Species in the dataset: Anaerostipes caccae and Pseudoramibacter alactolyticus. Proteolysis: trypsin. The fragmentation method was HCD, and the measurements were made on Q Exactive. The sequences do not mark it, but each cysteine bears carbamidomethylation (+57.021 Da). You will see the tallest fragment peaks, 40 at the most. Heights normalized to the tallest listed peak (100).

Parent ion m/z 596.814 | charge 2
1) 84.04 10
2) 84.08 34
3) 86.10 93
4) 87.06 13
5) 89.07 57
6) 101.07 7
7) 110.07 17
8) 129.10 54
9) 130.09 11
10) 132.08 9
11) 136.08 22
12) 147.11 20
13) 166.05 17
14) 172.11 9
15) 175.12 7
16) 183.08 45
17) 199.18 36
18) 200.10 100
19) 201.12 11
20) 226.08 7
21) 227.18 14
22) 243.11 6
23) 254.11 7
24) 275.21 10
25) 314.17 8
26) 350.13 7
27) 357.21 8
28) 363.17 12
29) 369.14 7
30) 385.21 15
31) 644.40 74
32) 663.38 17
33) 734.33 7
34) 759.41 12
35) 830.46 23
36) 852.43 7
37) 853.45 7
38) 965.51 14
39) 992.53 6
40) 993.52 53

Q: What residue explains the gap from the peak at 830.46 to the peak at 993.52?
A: Observed 163.06, residue mass 163.06, matched to tyrosine (Y).

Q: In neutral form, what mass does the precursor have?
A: With 1.00728 as the proton mass, (m/z − 1.00728) × 2 = 1191.613 Da.

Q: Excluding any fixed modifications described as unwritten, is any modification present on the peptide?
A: No, none.

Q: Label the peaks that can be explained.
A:
m/z 84.04: imm(Q-NH3)
m/z 84.08: imm(K-NH3)
m/z 86.10: imm(L/I)
m/z 101.07: imm(Q)
m/z 129.10: y1-H2O
m/z 130.09: y1-NH3
m/z 136.08: imm(Y)
m/z 147.11: y1
m/z 172.11: a2
m/z 183.08: b2-NH3
m/z 199.18: internal II-CO
m/z 200.10: b2
m/z 201.12: internal SI
m/z 227.18: internal II
m/z 350.13: internal YAD
m/z 363.17: b3
m/z 385.21: internal PSSI
m/z 644.40: y6
m/z 830.46: y8
m/z 993.52: y9

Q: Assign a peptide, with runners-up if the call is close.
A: AQYADPSSIIK
Match confidence: firm, 99%

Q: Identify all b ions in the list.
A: b2 and b3.

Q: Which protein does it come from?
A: Dehydrogenase, isocitrate/isopropylmalate family (HMP0721_0767, E6MFI4, Pseudoramibacter alactolyticus), residues 329 to 339.

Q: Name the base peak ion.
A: The peak at m/z 200.10 is the ion b2, which here means the first 2 residues (AQ), charge 1+.